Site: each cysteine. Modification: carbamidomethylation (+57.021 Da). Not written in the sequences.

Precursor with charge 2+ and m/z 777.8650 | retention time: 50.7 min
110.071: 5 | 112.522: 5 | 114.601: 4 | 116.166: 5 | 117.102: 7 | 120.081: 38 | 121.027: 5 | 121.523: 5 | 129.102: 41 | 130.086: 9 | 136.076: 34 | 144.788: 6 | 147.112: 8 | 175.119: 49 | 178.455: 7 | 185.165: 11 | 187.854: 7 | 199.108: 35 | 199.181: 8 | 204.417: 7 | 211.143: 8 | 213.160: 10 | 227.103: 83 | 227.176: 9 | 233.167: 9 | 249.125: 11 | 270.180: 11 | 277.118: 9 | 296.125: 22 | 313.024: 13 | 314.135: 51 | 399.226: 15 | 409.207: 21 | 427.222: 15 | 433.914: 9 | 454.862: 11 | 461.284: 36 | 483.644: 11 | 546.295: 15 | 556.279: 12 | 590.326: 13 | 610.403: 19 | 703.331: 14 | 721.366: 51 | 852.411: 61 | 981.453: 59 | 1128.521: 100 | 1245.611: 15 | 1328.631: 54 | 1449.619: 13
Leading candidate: PESIFEMMETGKR (confidence 99%)
Modified residues: none
Explained intensity: 70%
Bonds covered: 9 of 12
Measured neutral mass: 1553.715 Da
Explained peaks:
ion	m/z
imm F	120.081
y1	175.119
a2	199.108
b2	227.103
int FE-CO	249.125
int FE	277.118
b3-H2O	296.125
b3	314.135
a4	399.226
b4-H2O	409.207
b4	427.222
y4	461.284
b5-H2O	556.279
y5	590.326
b6	703.331
y6	721.366
y7	852.411
y8	981.453
y9	1128.521
y11	1328.631

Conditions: The sample was taken from Homo sapiens. Fragmented by HCD.